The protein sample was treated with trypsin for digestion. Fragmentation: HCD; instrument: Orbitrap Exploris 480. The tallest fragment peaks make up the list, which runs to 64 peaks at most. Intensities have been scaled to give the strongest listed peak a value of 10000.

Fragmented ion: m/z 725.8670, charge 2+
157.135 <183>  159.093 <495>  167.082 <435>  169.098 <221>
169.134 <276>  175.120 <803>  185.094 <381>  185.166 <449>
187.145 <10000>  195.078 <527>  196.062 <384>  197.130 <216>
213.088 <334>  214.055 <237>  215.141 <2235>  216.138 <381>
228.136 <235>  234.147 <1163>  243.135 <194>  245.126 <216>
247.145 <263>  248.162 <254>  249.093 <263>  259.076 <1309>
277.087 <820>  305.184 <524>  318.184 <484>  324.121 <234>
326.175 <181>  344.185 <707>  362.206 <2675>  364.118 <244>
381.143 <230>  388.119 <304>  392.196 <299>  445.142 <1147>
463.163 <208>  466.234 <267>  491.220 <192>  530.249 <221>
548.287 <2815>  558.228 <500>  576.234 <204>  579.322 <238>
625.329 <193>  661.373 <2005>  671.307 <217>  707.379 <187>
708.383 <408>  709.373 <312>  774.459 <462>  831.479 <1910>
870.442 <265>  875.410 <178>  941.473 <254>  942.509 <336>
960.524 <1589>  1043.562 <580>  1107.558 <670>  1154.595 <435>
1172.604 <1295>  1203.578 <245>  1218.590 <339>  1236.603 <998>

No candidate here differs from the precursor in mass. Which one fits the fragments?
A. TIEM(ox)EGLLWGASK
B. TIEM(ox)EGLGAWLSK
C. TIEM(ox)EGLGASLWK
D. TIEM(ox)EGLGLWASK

A, that is, TIEM(ox)EGLLWGASK.

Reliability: 0.99
Interpreted peaks:
mz,ion
187.145,a2+
548.287,y5+
362.206,y4+
215.141,b2+
661.373,y6+
831.479,y8+
960.524,y9+
259.076,int(EM(ox)-H2O)
1172.604,y11-CH4SO+
234.147,y2+
1236.603,y11+
277.087,int(EM(ox))
344.185,b3+
1107.558,y10+
1043.562,y10-CH4SO+
305.184,y3+
159.093,imm. W
774.459,y7+
216.138,y2-H2O+
1218.590,y11-H2O+
942.509,y9-H2O+
249.093,int(EM(ox)-CO)
197.130,b2-H2O+
243.135,int(IE)
491.220,b4+
326.175,b3-H2O+